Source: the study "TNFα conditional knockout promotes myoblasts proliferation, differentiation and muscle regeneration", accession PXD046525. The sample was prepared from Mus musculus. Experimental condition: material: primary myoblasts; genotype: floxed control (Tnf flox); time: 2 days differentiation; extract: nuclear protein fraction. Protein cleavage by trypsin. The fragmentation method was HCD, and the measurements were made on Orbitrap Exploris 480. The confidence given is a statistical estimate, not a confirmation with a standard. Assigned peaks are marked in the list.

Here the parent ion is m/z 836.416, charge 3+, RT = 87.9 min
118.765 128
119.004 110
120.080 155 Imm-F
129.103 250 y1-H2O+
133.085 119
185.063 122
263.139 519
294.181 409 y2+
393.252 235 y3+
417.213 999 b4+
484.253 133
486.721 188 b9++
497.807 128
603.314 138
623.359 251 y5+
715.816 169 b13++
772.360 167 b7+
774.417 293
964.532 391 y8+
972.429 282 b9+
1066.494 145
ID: SSKNPEEAELEDTLNQVMVVFK - 90%
Intensity explained: 66% | Bond coverage: 8 of 21 | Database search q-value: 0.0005 | Taxon: Mus musculus